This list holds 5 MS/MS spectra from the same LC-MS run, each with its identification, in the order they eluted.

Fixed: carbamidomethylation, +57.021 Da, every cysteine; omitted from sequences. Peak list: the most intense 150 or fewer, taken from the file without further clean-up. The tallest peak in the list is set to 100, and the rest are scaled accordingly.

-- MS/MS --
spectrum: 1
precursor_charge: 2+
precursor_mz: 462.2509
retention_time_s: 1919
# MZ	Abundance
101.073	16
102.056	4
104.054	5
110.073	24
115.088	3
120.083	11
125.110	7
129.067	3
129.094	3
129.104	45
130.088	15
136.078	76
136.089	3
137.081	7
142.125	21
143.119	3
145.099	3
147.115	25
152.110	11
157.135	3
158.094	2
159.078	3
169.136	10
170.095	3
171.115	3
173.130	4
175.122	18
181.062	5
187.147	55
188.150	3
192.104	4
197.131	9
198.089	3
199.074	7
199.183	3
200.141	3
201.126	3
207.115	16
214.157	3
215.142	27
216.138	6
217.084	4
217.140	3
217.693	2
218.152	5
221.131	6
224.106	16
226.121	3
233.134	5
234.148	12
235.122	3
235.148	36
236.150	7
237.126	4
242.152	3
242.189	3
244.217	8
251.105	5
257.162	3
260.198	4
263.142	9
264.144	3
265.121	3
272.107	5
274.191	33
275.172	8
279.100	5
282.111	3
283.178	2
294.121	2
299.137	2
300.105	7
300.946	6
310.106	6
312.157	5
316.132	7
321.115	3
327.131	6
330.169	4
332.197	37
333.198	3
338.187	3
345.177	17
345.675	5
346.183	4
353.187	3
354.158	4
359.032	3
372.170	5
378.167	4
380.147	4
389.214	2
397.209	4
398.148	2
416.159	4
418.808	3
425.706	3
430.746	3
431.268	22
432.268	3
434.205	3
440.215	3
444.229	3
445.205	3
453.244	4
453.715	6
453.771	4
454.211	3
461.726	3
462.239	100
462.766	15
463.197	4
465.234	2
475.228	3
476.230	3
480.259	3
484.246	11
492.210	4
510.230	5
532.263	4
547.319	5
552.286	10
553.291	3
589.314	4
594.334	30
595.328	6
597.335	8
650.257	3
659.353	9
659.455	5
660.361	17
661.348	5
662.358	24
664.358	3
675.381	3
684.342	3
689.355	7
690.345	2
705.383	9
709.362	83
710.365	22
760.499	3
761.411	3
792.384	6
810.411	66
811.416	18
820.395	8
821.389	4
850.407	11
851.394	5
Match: LTDYVGGAK
Confidence: very strong
Share of listed intensity explained: 47%
Observed mass: 922.487 Da
Ion assignments: 147.115 is y1; 218.152 is y2; 275.172 is y3; 332.197 is y4; 431.268 is y5; 216.138 is y5^2; 594.334 is y6; 709.362 is y7; 810.411 is y8; 215.142 is b2; 330.169 is b3; 129.104 is y1-H2O; 130.088 is y1-NH3; 200.141 is y2-H2O; 201.126 is y2-NH3; 257.162 is y3-H2O; 197.131 is b2-H2O; 312.157 is b3-H2O; 475.228 is b4-H2O; 187.147 is a2; 453.244 is precursor-H2O^2; 101.073 is int GA-CO; 129.067 is int GA; 199.074 is int TD-H2O; 217.084 is int TD; 235.148 is int YV-CO; 251.105 is int DY-CO; 263.142 is int YV; 279.100 is int DY; 136.078 is imm(Y); 137.081 is imm(Y) isotope; 188.150 is a2 isotope; 236.150 is int YV-CO isotope; 264.144 is int YV isotope; 333.198 is y4 isotope; 432.268 is y5 isotope; 710.365 is y7 isotope; 811.416 is y8 isotope

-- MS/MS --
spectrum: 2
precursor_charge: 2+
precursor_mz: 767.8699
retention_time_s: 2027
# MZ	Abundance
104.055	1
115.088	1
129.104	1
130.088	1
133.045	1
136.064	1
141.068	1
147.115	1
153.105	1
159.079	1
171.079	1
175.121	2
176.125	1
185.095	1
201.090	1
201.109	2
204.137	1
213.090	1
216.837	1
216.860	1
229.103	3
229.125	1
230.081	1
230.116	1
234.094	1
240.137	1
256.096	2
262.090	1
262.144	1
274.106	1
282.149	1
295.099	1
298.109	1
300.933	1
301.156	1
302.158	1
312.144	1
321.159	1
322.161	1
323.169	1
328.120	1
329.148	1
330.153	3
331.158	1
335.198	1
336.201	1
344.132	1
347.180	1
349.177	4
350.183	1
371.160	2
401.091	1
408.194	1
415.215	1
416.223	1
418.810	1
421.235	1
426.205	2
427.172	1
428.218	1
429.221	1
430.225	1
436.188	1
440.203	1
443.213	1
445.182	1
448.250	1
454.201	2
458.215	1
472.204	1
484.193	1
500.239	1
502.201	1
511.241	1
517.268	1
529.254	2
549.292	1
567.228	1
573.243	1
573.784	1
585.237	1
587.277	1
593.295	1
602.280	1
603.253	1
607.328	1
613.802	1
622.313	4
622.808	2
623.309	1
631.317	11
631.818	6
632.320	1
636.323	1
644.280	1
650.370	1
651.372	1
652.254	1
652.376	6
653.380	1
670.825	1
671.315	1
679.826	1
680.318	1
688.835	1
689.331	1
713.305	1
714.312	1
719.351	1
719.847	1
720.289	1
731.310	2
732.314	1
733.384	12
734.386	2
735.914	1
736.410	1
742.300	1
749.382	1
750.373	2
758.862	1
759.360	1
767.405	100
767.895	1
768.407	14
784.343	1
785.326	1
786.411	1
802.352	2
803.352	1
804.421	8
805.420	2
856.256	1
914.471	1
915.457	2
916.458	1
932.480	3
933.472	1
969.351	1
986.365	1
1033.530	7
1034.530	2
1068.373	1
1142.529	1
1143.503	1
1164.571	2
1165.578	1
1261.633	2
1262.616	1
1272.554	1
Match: ASDPMTQAPSTVSDK
Confidence: very strong
Share of listed intensity explained: 41%
Observed mass: 1533.725 Da
Ion assignments: 147.115 is y1; 262.144 is y2; 349.177 is y3; 448.250 is y4; 549.292 is y5; 636.323 is y6; 733.384 is y7; 804.421 is y8; 932.480 is y9; 1033.530 is y10; 517.268 is y10^2; 1164.571 is y11; 1261.633 is y12; 631.317 is y12^2; 688.835 is y13^2; 159.079 is b2; 274.106 is b3; 371.160 is b4; 502.201 is b5; 603.253 is b6; 731.310 is b7; 802.352 is b8; 129.104 is y1-H2O; 130.088 is y1-NH3; 786.411 is y8-H2O; 914.471 is y9-H2O; 915.457 is y9-NH3; 573.784 is y11-H2O^2; 622.313 is y12-H2O^2; 679.826 is y13-H2O^2; 680.318 is y13-NH3^2; 141.068 is b2-H2O; 256.096 is b3-H2O; 484.193 is b5-H2O; 585.237 is b6-H2O; 713.305 is b7-H2O; 784.343 is b8-H2O; 785.326 is b8-NH3; 758.862 is precursor-H2O^2; 185.095 is int PS; 201.109 is int PM-CO; 213.090 is int DP; 229.103 is int PM; 230.116 is int TQ; 301.156 is int TQA; 312.144 is int PMT-H2O; 330.153 is int PMT; 344.132 is int DPM; 445.182 is int DPMT; 458.215 is int PMTQ; 529.254 is int PMTQA; 587.277 is int PSTVSD; 104.055 is imm(M); 331.158 is int PMT isotope; 350.183 is y3 isotope; 631.818 is y12^2 isotope; 632.320 is y12^2 2nd isotope; 689.331 is y13^2 isotope; 714.312 is b7-H2O isotope; 732.314 is b7 isotope; 734.386 is y7 isotope; 759.360 is precursor-H2O^2 isotope; 803.352 is b8 isotope; 805.420 is y8 isotope; 916.458 is y9-NH3 isotope; 1034.530 is y10 isotope; 1165.578 is y11 isotope

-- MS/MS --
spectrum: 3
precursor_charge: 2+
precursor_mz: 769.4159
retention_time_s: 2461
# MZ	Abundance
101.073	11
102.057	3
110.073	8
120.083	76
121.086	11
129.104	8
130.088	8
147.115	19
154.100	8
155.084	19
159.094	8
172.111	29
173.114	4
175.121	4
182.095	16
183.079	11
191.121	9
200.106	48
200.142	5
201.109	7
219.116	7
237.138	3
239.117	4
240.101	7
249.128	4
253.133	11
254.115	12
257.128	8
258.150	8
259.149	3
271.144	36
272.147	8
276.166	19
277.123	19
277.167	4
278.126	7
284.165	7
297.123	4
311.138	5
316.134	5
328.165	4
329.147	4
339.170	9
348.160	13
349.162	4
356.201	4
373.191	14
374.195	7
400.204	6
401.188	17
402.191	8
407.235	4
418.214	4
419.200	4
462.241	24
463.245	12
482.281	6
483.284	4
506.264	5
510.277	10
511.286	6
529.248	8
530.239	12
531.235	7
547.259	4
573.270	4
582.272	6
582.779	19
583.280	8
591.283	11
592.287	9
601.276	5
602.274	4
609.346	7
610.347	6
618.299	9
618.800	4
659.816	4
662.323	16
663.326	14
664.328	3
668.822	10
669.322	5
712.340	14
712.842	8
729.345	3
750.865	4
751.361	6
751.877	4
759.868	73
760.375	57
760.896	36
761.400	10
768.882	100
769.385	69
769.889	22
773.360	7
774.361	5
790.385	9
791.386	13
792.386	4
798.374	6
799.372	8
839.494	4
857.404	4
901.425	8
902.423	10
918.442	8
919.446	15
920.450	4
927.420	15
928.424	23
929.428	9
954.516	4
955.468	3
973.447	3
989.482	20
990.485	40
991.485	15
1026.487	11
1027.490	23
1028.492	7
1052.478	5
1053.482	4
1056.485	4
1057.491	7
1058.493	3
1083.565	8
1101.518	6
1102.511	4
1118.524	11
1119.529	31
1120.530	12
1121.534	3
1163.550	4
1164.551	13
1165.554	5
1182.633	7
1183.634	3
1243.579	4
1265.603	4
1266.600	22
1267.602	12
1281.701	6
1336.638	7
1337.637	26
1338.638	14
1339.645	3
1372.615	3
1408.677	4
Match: QQVVEDLYRPYK
Confidence: strong
Share of listed intensity explained: 9%
Observed mass: 1536.817 Da
Ion assignments: 147.115 is y1; 407.235 is y3; 839.494 is y6; 954.516 is y7; 1083.565 is y8; 1182.633 is y9; 1281.701 is y10; 257.128 is b2; 356.201 is b3; 129.104 is y1-H2O; 130.088 is y1-NH3; 239.117 is b2-H2O; 240.101 is b2-NH3; 339.170 is b3-NH3; 101.073 is a1; 760.896 is precursor-NH3^2; 102.057 is imm(E); 761.400 is precursor-NH3^2 isotope; 1183.634 is y9 isotope
Looks chimeric with: QAAFEAQQAEWEK, 2+, precursor 768.37. Ions: 200.106 is b2; 271.144 is b3; 418.214 is b4; 462.241 is y3; 547.259 is b5; 591.283 is y4; 618.299 is b6; 662.323 is y5; 790.385 is y6; 918.442 is y7; 989.482 is y8; 1118.524 is y9; 1265.603 is y10; 1336.638 is y11

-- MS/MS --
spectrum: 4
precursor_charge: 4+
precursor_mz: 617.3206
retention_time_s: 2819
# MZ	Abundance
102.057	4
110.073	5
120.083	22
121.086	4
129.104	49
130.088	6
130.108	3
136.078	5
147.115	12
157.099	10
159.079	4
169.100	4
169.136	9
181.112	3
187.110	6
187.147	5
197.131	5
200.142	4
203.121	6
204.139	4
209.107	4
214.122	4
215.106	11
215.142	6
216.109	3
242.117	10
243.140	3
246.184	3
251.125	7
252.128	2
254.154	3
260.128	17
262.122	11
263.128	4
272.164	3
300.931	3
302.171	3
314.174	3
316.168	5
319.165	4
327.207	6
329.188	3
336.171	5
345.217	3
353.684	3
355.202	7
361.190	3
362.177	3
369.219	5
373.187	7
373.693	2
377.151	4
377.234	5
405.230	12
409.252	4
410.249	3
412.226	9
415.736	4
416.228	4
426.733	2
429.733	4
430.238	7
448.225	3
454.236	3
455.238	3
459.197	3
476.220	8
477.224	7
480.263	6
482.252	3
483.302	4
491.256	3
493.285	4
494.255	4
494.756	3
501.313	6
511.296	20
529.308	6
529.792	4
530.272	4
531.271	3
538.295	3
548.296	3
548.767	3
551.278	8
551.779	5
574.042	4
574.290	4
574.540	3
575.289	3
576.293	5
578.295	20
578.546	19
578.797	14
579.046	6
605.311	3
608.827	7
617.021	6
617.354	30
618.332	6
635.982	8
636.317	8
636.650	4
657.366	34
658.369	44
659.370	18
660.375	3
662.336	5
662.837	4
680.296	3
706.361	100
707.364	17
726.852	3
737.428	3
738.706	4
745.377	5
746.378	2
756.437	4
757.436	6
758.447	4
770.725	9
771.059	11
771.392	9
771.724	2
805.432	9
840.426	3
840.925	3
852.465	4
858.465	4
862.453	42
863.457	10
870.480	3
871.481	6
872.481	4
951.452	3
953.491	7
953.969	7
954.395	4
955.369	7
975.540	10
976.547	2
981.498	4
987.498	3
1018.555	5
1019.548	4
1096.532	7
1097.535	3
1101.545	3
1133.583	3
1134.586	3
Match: GVPVAHPENLENLDEDAKEYVK
Confidence: very strong
Share of listed intensity explained: 33%
Observed mass: 2465.253 Da
Ion assignments: 147.115 is y1; 246.184 is y2; 409.252 is y3; 538.295 is y4; 737.428 is y6; 369.219 is y6^2; 852.465 is y7; 426.733 is y7^2; 981.498 is y8; 491.256 is y8^2; 1096.532 is y9; 548.767 is y9^2; 605.311 is y10^2; 662.336 is y11^2; 726.852 is y12^2; 840.426 is y14^2; 635.982 is y16^3; 770.725 is y20^3; 578.295 is y20^4; 157.099 is b2; 254.154 is b3; 658.369 is b7; 130.088 is y1-NH3; 482.252 is y8-H2O^2; 129.104 is a2; 329.188 is int AKE; 405.230 is int PVAH; 454.236 is int PENL; 102.057 is imm(E); 110.073 is imm(H); 136.078 is imm(Y); 130.108 is a2 isotope; 578.546 is y20^4 isotope; 578.797 is y20^4 2nd isotope; 579.046 is y20^4 3rd isotope; 636.317 is y16^3 isotope; 636.650 is y16^3 2nd isotope; 659.370 is b7 isotope; 660.375 is b7 2nd isotope; 662.837 is y11^2 isotope; 771.059 is y20^3 isotope; 771.392 is y20^3 2nd isotope; 771.724 is y20^3 3rd isotope; 840.925 is y14^2 isotope; 1097.535 is y9 isotope
Looks chimeric with: VDFNVPLQDGK, 2+, precursor 616.33. Ions: 204.139 is y2; 215.106 is b2; 319.165 is y3; 362.177 is b3; 476.220 is b4; 575.289 is b5; 657.366 is y6; 756.437 is y7; 870.480 is y8

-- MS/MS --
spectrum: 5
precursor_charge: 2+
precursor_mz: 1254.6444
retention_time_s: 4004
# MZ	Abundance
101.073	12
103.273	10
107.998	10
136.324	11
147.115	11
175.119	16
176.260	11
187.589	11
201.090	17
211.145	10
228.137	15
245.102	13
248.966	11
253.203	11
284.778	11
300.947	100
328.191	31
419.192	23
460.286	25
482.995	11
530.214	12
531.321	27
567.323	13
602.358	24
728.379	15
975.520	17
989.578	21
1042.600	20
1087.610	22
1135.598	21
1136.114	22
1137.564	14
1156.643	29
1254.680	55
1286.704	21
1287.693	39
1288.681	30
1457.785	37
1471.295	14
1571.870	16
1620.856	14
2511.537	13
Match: LDVINMSDYGLMNGGNVLAAALEK
Confidence: strong
Share of listed intensity explained: 30%
Observed mass: 2507.274 Da
Ion assignments: 147.115 is y1; 460.286 is y4; 531.321 is y5; 602.358 is y6; 1042.600 is y11; 1156.643 is y12; 1287.693 is y13; 1457.785 is y15; 1620.856 is y16; 328.191 is b3

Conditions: Experimental condition: material: bacterial cells; medium: meat simulation medium; time: exponential growth phase. Protease used: trypsin. Instrument: Q Exactive HF-X, HCD.